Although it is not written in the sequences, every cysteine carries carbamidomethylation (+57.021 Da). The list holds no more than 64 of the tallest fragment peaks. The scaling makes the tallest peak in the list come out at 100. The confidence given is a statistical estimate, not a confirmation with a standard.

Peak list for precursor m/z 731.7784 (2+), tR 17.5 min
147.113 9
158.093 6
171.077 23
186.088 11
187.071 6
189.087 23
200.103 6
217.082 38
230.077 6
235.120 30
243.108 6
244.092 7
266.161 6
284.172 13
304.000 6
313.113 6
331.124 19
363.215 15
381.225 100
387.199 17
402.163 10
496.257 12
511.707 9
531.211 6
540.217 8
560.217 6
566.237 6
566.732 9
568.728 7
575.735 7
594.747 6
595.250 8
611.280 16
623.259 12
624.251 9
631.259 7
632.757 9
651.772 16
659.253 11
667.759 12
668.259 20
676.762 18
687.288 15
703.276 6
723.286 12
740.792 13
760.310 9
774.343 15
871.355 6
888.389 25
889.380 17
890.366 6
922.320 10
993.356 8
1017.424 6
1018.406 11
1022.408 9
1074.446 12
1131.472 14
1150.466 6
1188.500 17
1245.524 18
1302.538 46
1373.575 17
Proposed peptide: EGEEEEEEDPDR 70% / other 30%
Neutral mass: 1461.542 Da
Assigned peaks: 158.093 y_1-NH3+, 187.071 b_2+, 387.199 y_3+, 631.259 y_5+, 760.310 y_6+, 1018.406 y_8+

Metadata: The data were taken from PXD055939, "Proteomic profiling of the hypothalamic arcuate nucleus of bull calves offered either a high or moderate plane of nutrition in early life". Species: Bos taurus. Experimental condition: material: hypothalamic arcuate nucleus. Protease: trypsin. The peptide ions were fragmented by HCD; the mass spectrometer was Q Exactive HF.